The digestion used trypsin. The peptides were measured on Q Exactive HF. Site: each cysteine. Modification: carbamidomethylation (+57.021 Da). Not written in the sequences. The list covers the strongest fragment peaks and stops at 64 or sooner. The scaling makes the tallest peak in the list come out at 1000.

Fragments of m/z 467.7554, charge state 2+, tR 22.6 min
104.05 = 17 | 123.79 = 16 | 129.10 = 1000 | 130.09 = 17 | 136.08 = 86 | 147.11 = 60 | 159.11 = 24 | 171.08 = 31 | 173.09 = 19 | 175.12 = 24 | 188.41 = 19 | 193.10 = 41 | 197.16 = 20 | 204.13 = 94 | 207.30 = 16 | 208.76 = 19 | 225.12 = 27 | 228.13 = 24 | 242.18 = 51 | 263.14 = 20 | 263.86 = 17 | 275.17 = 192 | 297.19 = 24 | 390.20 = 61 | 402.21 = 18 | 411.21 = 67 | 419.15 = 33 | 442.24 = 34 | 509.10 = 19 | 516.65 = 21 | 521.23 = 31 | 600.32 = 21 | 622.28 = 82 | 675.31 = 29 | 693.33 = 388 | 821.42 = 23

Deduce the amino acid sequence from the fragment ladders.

Precursor record: m/z 467.7554 | charge 2+ | neutral mass 933.496 Da.

Beginning at water plus a proton (19.018), read the y ions from the C-terminus:
y1 147.11: +128.09 = K
y2 204.13: +57.02 = G
y3 275.17: +71.04 = A
y4 390.20: +115.03 = D
y5 521.23: +131.03 = M
y6 622.28: +101.05 = T
y7 693.33: +71.05 = A
y8 821.42: +128.09 = K
How far from the last y ion to MH+? 113.08 = L/I

The matched sequence, LKATMDAGK, has a theoretical mass of 933.495 Da. The ladders do not distinguish L from I.

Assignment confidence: 0.99
Fragment annotation:
imm. M: 104.05
y1-H2O+: 129.10
y1-NH3+: 130.09
y1+: 147.11
internal AT: 173.09
y2+: 204.13
b2+: 242.18
y3+: 275.17
y4+: 390.20
y8-H2O++: 402.21
y8++: 411.21
y5+: 521.23
y6+: 622.28
y7-H2O+: 675.31
y7+: 693.33
y8+: 821.42